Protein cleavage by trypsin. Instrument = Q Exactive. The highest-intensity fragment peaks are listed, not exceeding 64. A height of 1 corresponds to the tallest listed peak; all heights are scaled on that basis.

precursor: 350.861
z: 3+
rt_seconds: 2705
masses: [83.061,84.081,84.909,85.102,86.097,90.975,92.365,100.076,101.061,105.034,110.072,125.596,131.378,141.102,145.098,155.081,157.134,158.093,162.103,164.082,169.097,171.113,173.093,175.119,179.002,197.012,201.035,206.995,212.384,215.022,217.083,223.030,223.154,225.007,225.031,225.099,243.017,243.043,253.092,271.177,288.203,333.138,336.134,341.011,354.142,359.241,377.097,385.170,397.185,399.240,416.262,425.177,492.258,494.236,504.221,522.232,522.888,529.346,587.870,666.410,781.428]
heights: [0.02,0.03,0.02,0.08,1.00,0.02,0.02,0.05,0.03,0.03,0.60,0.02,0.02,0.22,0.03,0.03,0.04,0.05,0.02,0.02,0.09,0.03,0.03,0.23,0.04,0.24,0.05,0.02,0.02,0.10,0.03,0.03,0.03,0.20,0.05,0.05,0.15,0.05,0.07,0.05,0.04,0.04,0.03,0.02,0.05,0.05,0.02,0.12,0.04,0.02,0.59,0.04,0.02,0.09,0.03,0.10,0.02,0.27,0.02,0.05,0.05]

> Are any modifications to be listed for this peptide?
No modifications to list.

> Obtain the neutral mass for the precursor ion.
1049.561 Da, i.e. (m/z − 1.00728) × 3.

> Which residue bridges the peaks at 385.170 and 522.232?
The residue matching the gap of 137.062 is histidine (H), residue mass 137.059.

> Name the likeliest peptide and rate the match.
PATDHLGAIR (confidence 99%)

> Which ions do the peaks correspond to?
Imm-L/I 86.097
Imm-H 110.072
a2 141.102
internal AT-CO 145.098
internal AT-H2O 155.081
y1-NH3 158.093
b2 169.097
internal LG 171.113
internal AT 173.093
y1 175.119
internal TD 217.083
internal DH-CO 225.099
internal DH 253.092
y2-NH3 271.177
y2 288.203
internal TDH 354.142
y3 359.241
b4 385.170
y4-NH3 399.240
y4 416.262
internal ATDH 425.177
a5 494.236
b5-H2O 504.221
b5 522.232
y5 529.346
y6 666.410
y7 781.428

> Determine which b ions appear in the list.
b2, b4 and b5.

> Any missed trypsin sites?
There are none.